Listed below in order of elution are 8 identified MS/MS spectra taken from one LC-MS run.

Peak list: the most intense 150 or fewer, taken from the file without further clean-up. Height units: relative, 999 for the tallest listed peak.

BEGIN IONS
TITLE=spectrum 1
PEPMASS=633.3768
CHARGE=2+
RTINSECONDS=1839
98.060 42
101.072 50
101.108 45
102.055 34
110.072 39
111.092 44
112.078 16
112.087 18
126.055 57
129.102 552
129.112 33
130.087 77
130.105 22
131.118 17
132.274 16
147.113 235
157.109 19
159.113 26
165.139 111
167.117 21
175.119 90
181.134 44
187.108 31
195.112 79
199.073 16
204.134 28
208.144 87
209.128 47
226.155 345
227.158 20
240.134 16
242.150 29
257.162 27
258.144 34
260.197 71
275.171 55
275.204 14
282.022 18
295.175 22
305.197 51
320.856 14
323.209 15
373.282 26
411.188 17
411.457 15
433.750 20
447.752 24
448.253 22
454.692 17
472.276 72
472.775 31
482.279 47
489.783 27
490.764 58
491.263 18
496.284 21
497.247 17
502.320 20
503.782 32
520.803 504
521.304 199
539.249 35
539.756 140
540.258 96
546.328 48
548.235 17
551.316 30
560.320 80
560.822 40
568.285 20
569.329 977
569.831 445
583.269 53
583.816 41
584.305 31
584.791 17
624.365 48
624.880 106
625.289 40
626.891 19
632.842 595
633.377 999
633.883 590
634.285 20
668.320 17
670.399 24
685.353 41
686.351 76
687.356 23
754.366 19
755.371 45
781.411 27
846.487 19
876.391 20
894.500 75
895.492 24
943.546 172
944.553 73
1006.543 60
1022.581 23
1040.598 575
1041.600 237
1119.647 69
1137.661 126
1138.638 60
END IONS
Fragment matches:
101.11	a_1
102.06	imm E
129.10	y_1-H2O
130.09	y_1-NH3
130.11	y_1-H2O M+1
147.11	y_1
167.12	int(PP-CO)
195.11	int(PP)
208.14	b_2-H2O
209.13	b_2-NH3
226.16	b_2
227.16	b_2 M+1
240.13	int(KE-H2O)
258.14	int(KE)
260.20	y_2
305.20	b_3-H2O
323.21	b_3
373.28	y_3
472.28	y_8^2
472.78	y_8^2 M+1
502.32	y_4
503.78	b_9^2
520.80	y_9^2
521.30	y_9^2 M+1
551.32	b_10-H2O^2
560.32	b_10^2
560.82	b_10^2 M+1
569.33	y_10^2
569.83	y_10^2 M+1
624.37	precursor-H2O^2
633.38	precursor^2
633.88	precursor^2 M+1
668.32	int(PPSKEE)
846.49	y_7
943.55	y_8
944.55	y_8 M+1
1022.58	y_9-H2O
1040.60	y_9
1041.60	y_9 M+1
1119.65	b_10
1137.66	y_10
Candidate peptides:
1) KPPPSKEELLK (confidence 0.99)

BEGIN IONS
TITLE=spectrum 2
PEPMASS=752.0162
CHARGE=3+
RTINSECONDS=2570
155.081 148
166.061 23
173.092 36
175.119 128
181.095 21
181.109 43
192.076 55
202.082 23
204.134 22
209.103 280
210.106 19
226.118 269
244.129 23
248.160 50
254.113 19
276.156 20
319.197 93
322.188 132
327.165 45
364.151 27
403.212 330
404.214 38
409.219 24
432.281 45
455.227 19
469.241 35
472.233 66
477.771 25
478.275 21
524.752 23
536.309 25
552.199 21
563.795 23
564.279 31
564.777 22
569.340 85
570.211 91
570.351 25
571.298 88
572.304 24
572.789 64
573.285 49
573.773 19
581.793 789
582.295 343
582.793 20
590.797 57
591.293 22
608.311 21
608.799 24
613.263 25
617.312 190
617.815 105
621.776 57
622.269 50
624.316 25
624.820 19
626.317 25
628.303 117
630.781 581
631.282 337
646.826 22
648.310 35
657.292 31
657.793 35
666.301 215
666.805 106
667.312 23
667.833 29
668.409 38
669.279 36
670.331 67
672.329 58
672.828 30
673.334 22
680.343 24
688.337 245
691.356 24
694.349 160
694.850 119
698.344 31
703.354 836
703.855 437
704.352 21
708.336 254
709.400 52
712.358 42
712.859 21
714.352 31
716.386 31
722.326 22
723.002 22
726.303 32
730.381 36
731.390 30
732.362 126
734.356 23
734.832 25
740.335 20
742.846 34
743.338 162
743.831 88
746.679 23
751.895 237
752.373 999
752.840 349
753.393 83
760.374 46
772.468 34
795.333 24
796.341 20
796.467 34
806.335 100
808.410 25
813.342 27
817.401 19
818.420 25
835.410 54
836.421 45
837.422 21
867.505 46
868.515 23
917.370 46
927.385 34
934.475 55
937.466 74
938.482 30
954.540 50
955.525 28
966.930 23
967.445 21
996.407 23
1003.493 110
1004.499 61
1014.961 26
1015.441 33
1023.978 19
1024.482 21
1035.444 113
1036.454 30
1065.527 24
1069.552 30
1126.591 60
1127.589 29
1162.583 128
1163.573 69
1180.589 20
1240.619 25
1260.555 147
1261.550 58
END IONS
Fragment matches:
181.11	a_2
209.10	b_2
210.11	b_2 M+1
248.16	y_2
319.20	y_3
322.19	b_3
409.22	b_4
432.28	y_4
477.77	y_9^2
478.28	y_9^2 M+1
563.80	y_11^2
569.34	y_5
668.41	y_6
712.36	y_14-H2O^2
712.86	y_14-H2O^2 M+1
726.30	b_7
795.33	b_8-H2O
796.34	b_8-H2O M+1
796.47	y_7
813.34	b_8
867.51	y_8
868.52	y_8 M+1
927.39	b_9
954.54	y_9
966.93	y_19^2
996.41	b_10-H2O
1014.96	y_20-NH3^2
1069.55	y_10
1126.59	y_11
1127.59	y_11 M+1
1240.62	y_12
Candidate peptides:
1) AHLSSDDSNSNGDSAQVHIATK (confidence 0.99)

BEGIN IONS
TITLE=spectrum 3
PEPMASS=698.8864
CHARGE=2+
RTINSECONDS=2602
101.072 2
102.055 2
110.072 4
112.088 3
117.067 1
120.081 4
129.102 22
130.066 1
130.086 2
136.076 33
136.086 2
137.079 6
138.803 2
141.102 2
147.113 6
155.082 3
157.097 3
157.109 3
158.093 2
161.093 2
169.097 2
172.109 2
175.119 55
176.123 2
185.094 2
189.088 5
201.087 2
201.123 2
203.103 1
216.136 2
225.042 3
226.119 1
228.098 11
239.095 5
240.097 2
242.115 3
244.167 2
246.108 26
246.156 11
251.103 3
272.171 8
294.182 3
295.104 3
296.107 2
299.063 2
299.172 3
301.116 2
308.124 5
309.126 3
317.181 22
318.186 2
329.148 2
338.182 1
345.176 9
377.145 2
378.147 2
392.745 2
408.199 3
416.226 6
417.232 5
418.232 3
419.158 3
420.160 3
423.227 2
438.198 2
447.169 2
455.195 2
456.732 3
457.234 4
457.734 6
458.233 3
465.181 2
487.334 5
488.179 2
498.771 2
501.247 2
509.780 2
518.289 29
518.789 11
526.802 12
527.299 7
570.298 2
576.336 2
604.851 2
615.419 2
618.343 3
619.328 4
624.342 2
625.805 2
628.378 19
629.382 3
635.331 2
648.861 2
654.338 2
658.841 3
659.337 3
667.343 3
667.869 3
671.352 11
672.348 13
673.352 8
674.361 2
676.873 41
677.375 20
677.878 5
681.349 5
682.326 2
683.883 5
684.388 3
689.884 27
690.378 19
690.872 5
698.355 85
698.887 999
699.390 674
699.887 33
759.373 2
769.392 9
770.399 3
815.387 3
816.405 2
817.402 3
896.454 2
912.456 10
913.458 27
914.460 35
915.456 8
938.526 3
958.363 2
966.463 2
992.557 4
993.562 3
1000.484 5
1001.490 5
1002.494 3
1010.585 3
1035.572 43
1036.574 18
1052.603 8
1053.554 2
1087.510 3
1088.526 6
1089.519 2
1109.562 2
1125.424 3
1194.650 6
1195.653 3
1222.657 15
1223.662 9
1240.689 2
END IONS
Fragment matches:
112.09	imm R-NH3
157.11	y_1-H2O
158.09	y_1-NH3
161.09	a_2
175.12	y_1
176.12	y_1 M+1
189.09	b_2
228.10	b_3-H2O
242.12	int(PGS)
246.11	b_3
317.18	a_4
318.19	a_4 M+1
345.18	b_4
392.75	y_7^2
518.29	y_10-NH3^2
518.79	y_10-NH3^2 M+1
526.80	y_10^2
527.30	y_10^2 M+1
576.34	y_11^2
604.85	y_12^2
628.38	y_6
629.38	y_6 M+1
689.88	precursor-H2O^2
698.89	precursor^2
699.39	precursor^2 M+1
699.89	precursor^2 M+2
769.39	b_8
770.40	b_8 M+1
938.53	y_9-NH3
1035.57	y_10-NH3
1036.57	y_10-NH3 M+1
1052.60	y_10
1109.56	b_12
1222.66	b_13
1223.66	b_13 M+1
Candidate peptides:
1) TSGVPGNRPGSVIR (confidence 0.99)
Probable co-eluting peptide: SGYSSPGSPGTPGSR/2 at m/z 697.32, with b_3 308.12, y_4 416.23, y_7 671.35, y_10 912.46

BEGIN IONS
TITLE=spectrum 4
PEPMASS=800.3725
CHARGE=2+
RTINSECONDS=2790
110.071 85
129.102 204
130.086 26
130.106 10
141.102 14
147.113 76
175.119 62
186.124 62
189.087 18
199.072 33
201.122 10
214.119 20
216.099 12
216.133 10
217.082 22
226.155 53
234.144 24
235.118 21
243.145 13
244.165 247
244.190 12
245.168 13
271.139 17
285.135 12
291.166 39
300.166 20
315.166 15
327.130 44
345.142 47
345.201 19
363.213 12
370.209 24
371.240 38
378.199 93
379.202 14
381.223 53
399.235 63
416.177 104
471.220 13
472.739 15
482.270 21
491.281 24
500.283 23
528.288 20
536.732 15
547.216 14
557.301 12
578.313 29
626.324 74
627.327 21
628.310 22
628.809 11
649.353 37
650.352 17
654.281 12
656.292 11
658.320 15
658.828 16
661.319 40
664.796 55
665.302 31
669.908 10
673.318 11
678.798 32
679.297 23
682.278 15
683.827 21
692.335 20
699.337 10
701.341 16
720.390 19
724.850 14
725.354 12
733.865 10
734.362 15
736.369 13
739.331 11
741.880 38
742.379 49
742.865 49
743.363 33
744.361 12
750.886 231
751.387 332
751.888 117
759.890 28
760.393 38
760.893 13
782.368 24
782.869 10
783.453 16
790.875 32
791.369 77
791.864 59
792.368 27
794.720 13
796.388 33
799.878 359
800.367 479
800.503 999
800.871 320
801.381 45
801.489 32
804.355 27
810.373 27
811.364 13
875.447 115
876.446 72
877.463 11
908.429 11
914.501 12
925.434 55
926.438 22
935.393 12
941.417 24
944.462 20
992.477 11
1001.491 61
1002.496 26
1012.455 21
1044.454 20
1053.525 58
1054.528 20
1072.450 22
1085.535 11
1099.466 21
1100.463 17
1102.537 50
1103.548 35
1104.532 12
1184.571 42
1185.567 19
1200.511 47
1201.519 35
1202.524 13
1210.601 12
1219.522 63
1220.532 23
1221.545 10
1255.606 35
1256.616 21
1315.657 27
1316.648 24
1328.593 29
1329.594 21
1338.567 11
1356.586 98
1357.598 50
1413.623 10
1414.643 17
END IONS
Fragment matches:
110.07	imm H
129.10	y_1-H2O
130.09	y_1-NH3
130.11	y_1-H2O M+1
147.11	y_1
189.09	a_2
199.07	b_2-H2O
217.08	b_2
226.16	y_2-H2O
244.17	y_2
245.17	y_2 M+1
327.13	b_3-H2O
345.14	b_3
363.21	y_3-H2O
381.22	y_3
416.18	b_4
528.29	y_4
536.73	b_9^2
547.22	b_5
628.31	y_10^2
628.81	y_10^2 M+1
678.80	b_11^2
679.30	b_11^2 M+1
683.83	y_11-NH3^2
692.34	y_11^2
733.87	y_12-H2O^2
734.36	y_12-H2O^2 M+1
742.87	y_12^2
743.36	y_12^2 M+1
791.37	precursor-H2O^2
791.86	precursor-H2O^2 M+1
792.37	precursor-H2O^2 M+2
796.39	y_6
800.37	precursor^2
800.87	precursor^2 M+1
804.36	b_7
925.43	y_7
926.44	y_7 M+1
935.39	b_8
1044.45	a_9
1053.53	y_8
1054.53	y_8 M+1
1072.45	b_9
1184.57	y_9
1185.57	y_9 M+1
1219.52	b_10
1220.53	b_10 M+1
1221.55	b_10 M+2
1255.61	y_10
1256.62	y_10 M+1
1328.59	a_11
1329.59	a_11 M+1
1338.57	b_11-H2O
1356.59	b_11
1357.60	b_11 M+1
Candidate peptides:
1) DTQAMKEMHFHPK (confidence 0.99)

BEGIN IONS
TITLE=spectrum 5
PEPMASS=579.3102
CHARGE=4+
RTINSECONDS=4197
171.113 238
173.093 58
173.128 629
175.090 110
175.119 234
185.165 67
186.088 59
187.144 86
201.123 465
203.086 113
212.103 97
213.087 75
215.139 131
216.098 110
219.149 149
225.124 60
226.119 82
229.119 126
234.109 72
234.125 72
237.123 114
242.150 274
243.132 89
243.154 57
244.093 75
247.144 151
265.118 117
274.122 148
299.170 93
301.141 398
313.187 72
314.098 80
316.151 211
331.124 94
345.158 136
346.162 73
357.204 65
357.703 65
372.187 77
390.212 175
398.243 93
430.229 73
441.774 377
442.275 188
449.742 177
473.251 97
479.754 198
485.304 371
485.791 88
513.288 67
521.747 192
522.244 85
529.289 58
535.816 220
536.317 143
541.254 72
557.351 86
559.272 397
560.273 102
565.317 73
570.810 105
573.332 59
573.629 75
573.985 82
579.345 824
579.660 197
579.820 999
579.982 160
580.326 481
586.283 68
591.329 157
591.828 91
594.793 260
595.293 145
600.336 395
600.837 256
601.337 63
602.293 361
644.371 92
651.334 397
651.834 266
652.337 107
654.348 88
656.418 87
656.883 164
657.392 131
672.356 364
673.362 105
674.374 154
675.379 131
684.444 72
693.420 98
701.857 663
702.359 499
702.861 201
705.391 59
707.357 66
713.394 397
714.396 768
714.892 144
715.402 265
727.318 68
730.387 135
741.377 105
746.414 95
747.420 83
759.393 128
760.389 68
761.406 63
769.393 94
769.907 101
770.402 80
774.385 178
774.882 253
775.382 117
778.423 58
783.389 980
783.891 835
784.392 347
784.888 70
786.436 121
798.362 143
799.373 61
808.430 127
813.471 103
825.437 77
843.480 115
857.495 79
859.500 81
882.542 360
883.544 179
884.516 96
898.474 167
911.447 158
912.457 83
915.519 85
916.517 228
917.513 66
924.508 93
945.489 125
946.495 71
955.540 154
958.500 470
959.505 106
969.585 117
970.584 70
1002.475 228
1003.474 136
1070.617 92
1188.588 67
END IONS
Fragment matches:
331.12	int(SQD)
398.24	int(PTAK)
430.23	b_4
441.77	y_8^2
442.28	y_8^2 M+1
485.30	y_4
535.82	y_10^2
536.32	y_10^2 M+1
541.25	b_5-H2O
559.27	b_5
560.27	b_5 M+1
591.33	y_11-H2O^2
591.83	y_11-H2O^2 M+1
600.34	y_11^2
600.84	y_11^2 M+1
601.34	y_11^2 M+2
654.35	b_6-H2O
656.88	y_12^2
672.36	b_6
673.36	b_6 M+1
684.44	y_6
705.39	y_13-H2O^2
714.40	y_13^2
714.89	y_13^2 M+1
741.38	b_7-H2O
759.39	b_7
769.91	y_14-NH3^2
770.40	y_14-NH3^2 M+1
778.42	y_14^2
882.54	y_8
883.54	y_8 M+1
969.59	y_9
970.58	y_9 M+1
1002.48	b_9
1003.47	b_9 M+1
1070.62	y_10
Candidate peptides:
1) KTEAELSQDLETSPTAKPQIK (confidence 0.99)
Probable co-eluting peptide: TVDLKPDWGK/2 at m/z 579.81, with b_2 201.12, b_3 316.15, y_3 390.21, y_5 602.29, y_6 730.39, y_8 958.50

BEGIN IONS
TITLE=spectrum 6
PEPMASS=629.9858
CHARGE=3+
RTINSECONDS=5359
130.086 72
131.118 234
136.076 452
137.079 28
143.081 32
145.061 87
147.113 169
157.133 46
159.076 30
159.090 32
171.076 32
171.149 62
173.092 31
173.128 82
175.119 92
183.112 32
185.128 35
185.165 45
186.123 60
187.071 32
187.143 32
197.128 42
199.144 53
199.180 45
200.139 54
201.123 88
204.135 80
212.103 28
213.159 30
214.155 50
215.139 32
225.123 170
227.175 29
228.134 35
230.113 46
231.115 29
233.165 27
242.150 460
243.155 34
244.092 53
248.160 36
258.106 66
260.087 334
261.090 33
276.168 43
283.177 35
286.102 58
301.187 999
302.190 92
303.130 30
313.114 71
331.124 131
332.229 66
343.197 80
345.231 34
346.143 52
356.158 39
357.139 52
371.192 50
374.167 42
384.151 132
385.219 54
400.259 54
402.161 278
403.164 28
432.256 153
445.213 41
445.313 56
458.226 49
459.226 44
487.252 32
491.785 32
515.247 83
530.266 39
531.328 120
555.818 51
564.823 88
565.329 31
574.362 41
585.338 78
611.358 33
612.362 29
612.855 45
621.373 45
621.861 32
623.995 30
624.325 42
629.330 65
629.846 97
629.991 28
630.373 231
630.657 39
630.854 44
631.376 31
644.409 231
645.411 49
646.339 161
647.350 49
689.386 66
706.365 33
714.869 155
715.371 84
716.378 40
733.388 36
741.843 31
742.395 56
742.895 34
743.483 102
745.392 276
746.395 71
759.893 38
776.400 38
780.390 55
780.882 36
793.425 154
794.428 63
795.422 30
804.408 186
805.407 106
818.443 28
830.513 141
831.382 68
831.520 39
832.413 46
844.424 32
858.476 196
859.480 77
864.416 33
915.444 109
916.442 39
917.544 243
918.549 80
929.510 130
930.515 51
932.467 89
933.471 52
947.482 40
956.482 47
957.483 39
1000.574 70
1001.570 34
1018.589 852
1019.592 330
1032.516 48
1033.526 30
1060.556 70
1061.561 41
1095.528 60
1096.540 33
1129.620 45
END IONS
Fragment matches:
130.09	y_1-NH3
136.08	imm Y
137.08	imm Y M+1
147.11	y_1
186.12	b_3-H2O^2
276.17	b_2
332.23	y_3
445.31	y_4
458.23	y_8-NH3^2
574.36	y_5
629.99	precursor^3
689.39	y_6
741.84	y_12-NH3^2
776.40	b_6-NH3
793.43	b_6
794.43	b_6 M+1
804.41	y_7
805.41	y_7 M+1
915.44	y_8-NH3
916.44	y_8-NH3 M+1
932.47	y_8
933.47	y_8 M+1
956.48	b_7
957.48	b_7 M+1
1095.53	y_9
1096.54	y_9 M+1
Candidate peptides:
1) KFLQEFYQDDELGKK (confidence 0.98)

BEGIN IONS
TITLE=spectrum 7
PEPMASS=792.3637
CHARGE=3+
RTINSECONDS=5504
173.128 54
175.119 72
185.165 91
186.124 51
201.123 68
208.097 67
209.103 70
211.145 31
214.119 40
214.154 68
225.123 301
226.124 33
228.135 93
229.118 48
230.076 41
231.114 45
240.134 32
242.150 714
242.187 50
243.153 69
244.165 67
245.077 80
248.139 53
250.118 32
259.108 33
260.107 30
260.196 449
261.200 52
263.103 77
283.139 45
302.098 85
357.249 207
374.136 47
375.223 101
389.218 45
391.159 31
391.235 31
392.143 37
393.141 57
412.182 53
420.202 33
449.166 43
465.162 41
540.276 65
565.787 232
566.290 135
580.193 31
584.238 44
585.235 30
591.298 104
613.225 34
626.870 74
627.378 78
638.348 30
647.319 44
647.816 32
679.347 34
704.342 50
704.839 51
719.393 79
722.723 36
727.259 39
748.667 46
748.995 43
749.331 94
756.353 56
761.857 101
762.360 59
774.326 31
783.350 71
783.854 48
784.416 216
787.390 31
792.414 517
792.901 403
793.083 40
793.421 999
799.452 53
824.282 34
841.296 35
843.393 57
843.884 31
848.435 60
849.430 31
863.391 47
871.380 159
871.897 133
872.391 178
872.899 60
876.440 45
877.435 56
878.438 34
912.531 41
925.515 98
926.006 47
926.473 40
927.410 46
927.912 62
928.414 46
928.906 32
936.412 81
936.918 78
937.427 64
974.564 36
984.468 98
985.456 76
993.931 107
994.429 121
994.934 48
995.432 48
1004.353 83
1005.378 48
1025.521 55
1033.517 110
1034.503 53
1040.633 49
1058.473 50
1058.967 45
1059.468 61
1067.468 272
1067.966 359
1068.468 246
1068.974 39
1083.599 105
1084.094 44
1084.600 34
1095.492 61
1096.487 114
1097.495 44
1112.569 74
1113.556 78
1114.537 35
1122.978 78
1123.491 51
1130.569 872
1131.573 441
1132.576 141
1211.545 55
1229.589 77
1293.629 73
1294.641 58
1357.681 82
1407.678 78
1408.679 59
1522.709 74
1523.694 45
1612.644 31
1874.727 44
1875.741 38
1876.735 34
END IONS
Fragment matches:
201.12	int(DL-CO)
214.15	a_2
225.12	b_2-NH3
226.12	b_2-NH3 M+1
229.12	int(DL)
230.08	int(DN)
242.15	b_2
242.19	y_2-H2O
243.15	b_2 M+1
245.08	int(DE)
260.20	y_2
261.20	y_2 M+1
263.10	int(FD)
283.14	int(PGQ)
302.10	int(DEG)
374.14	int(FDE-H2O)
375.22	y_3
389.22	b_3
391.16	int(QFD)
392.14	int(FDE)
393.14	int(YDN)
412.18	int(PGQE)
449.17	int(FDEG)
465.16	int(DEGY)
540.28	int(PGQEK)
565.79	y_10^2
566.29	y_10^2 M+1
591.30	y_5
647.32	y_11^2
647.82	y_11^2 M+1
704.34	y_12^2
704.84	y_12^2 M+1
719.39	y_6
761.86	y_13^2
762.36	y_13^2 M+1
843.39	y_14^2
848.44	y_7
863.39	y_15-NH3^2
871.90	y_15^2
872.39	y_15^2 M+1
872.90	y_15^2 M+2
927.41	y_16-H2O^2
927.91	y_16-NH3^2
928.41	y_16-NH3^2 M+1
936.41	y_16^2
936.92	y_16^2 M+1
937.43	y_16^2 M+2
993.93	y_17^2
994.43	y_17^2 M+1
994.93	y_17^2 M+2
995.43	y_17^2 M+3
1033.52	y_9
1067.47	y_18^2
1067.97	y_18^2 M+1
1068.47	y_18^2 M+2
1068.97	y_18^2 M+3
1112.57	y_10-H2O
1122.98	y_19-NH3^2
1130.57	y_10
1131.57	y_10 M+1
1132.58	y_10 M+2
1293.63	y_11
1294.64	y_11 M+1
1407.68	y_12
1408.68	y_12 M+1
1522.71	y_13
Candidate peptides:
1) IQFDEGYDNYPGQEKTDDLK (confidence 0.99)

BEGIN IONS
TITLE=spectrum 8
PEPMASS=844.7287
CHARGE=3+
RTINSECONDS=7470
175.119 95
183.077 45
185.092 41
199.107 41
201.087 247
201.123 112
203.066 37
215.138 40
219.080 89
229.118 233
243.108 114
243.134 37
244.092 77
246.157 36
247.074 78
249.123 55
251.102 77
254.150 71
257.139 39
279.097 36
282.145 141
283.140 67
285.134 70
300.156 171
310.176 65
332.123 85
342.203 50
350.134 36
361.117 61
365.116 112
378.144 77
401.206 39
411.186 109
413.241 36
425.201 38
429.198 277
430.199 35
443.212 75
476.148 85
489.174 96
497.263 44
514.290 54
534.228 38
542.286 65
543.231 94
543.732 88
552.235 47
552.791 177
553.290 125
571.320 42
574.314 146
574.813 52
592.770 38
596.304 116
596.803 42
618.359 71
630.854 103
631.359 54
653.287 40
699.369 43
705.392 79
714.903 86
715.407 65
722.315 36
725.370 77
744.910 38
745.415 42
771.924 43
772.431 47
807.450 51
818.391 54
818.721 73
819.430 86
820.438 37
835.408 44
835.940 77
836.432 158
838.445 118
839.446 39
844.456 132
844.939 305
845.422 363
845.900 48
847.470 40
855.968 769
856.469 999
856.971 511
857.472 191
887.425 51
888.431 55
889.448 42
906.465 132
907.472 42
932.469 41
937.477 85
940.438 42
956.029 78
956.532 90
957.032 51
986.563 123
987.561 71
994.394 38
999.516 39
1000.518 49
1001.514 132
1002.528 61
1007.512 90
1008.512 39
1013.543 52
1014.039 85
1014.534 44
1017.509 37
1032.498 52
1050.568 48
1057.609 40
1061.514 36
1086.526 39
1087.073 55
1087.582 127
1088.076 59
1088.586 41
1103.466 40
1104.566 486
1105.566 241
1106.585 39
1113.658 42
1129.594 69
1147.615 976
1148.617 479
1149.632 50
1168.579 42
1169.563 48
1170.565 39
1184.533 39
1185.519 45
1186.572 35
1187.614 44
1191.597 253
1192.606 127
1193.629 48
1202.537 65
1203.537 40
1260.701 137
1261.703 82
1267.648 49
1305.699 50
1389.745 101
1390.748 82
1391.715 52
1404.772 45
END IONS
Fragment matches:
175.12	y_1
219.08	a_2
246.16	y_2
247.07	b_2
361.12	b_3
489.17	b_4
552.79	y_11^2
553.29	y_11^2 M+1
596.30	y_12^2
596.80	y_12^2 M+1
618.36	y_6
705.39	y_7
819.43	y_8
820.44	y_8 M+1
889.45	y_9-NH3
906.47	y_9
907.47	y_9 M+1
994.39	b_9
1007.51	y_10
1008.51	y_10 M+1
1086.53	y_21^2
1104.57	y_11
1105.57	y_11 M+1
1191.60	y_12
1192.61	y_12 M+1
1391.72	y_14
Candidate peptides:
1) DMNQPSSSFFSISPTSNSSATIAR (confidence 0.99)

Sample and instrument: Organisms in this study: Homo sapiens and Mus musculus. Digestion was done with trypsin. The experiment used Q Exactive as its mass spectrometer.